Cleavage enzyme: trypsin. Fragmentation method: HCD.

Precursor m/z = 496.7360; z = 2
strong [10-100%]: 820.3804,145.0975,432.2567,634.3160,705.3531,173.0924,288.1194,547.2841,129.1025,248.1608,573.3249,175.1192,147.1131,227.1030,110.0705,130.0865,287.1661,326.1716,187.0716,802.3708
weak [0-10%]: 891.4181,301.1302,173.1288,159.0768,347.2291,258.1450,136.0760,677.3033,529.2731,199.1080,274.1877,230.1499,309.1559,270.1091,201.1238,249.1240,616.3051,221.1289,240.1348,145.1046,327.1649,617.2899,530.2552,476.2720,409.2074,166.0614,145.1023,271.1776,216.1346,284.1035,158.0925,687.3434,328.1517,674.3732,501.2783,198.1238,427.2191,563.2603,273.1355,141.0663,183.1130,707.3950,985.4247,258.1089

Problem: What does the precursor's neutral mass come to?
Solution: 991.457 Da, i.e. (m/z − 1.00728) × 2.

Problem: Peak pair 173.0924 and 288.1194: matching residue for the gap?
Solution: Subtraction gives 115.0270, which matches the residue mass of aspartate (D) (115.0269).

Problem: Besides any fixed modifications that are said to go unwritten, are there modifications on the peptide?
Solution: Yep: deamidation on N6.

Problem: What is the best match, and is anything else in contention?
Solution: TADASN(+0.98)GSLR (prob. 99%)

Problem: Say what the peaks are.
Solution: y1 (175.1192), y4 (432.2567), y5 (547.2841), y6 (634.3160), y7 (705.3531), y8 (820.3804), y9 (891.4181), b2 (173.0924), b3 (288.1194), y1-NH3 (158.0925), y2-NH3 (271.1776), y5-H2O (529.2731), y5-NH3 (530.2552), y6-H2O (616.3051), y6-NH3 (617.2899), y7-H2O (687.3434), y8-H2O (802.3708), b3-H2O (270.1091), a2 (145.0975), internal AS-H2O (141.0663), internal AS (159.0768), internal SL-CO (173.1288), internal SL-H2O (183.1130), internal AD (187.0716), internal SL (201.1238), internal GSL-H2O (240.1348), internal ADA (258.1089), internal GSL (258.1450)

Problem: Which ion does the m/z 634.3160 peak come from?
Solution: m/z 634.3160: y6, the last 6 residues (SNGSLR), charge 1+.